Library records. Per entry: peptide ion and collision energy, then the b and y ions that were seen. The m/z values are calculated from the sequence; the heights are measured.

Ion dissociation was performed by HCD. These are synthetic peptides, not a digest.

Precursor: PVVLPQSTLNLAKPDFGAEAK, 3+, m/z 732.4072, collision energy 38
147.113   8 [y1+]
197.128   100 [b2+]
218.150   15 [y2+]
296.197   64 [b3+]
347.193   4 [y3+]
369.177   1 [y7++]
409.281   7 [b4+]
417.703   1 [y8++]
418.230   3 [y4+]
475.251   6 [y5+]
481.751   1 [y9++]
506.334   1 [b5+]
517.269   1 [y10++]
622.320   15 [y6+]
630.833   1 [y12++]
634.392   1 [b6+]
737.346   4 [y7+]
737.899   1 [y14++]
781.415   2 [y15++]
822.472   1 [b8+]
834.399   36 [y8+]
845.444   1 [y16++]
893.970   8 [y17++]
935.556   1 [b9+]
950.512   1 [y18++]
962.494   8 [y9+]
1033.531   8 [y10+]
1049.599   1 [b10+]
1146.615   3 [y11+]
1260.658   5 [y12+]
1373.742   2 [y13+]
1474.790   2 [y14+]
1561.822   3 [y15+]

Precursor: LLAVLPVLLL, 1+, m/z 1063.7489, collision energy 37
227.175   100 [b2+]
245.186   9 [y2+]
298.213   94 [b3+]
358.270   4 [y3+]
397.281   26 [b4+]
510.365   3 [b5+]
554.391   6 [y5+]
607.418   14 [b6+]

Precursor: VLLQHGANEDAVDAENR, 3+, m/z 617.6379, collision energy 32
175.119   5 [y1+]
213.160   19 [b2+]
289.162   15 [y2+]
352.172   2 [y6++]
417.235   1 [b8++]
418.204   8 [y3+]
481.756   3 [b9++]
489.242   38 [y4+]
539.270   18 [b10++]
574.788   4 [b11++]
591.361   4 [b5+]
604.269   100 [y5+]
648.383   2 [b6+]
699.306   16 [y13++]
703.337   36 [y6+]
719.420   6 [b7+]
763.335   1 [y14++]
774.374   19 [y7+]
819.877   12 [y15++]
833.463   4 [b8+]
876.419   5 [y16++]
889.401   13 [y8+]
962.505   4 [b9+]
1018.444   4 [y9+]
1077.532   14 [b10+]
1132.487   3 [y10+]
1148.569   23 [b11+]
1203.524   2 [y11+]
1260.545   6 [y12+]
1397.604   2 [y13+]